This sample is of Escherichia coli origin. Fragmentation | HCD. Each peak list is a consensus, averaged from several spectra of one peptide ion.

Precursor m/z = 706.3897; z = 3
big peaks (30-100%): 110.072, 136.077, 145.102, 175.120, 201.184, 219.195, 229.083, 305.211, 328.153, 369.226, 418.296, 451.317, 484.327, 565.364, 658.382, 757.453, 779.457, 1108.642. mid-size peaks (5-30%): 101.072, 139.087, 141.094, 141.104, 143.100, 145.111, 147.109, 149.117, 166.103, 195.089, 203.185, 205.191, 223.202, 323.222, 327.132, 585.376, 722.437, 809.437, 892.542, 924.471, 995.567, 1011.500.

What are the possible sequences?
(itraq8)-IFEDN(deam)SLTIGHTPLVR
Probability correct: 99%

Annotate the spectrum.
110.072 -> immonium H; 175.120 -> y1; 305.211 -> tag ion; 418.296 -> b1; 484.327 -> y4; 565.364 -> b2; 585.376 -> y5; 722.437 -> y6; 779.457 -> y7; 809.437 -> b4; 892.542 -> y8; 924.471 -> b5; 1011.500 -> b6

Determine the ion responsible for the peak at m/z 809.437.
m/z 809.437, ion b4, the first 4 residues (IFED), charge 1+.

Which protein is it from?
Cysteine synthase A (cysK, P0ABK5), residues 4 to 19.

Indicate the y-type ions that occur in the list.
y1, y4, y5, y6, y7 and y8.

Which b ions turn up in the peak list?
b1, b2, b4, b5 and b6.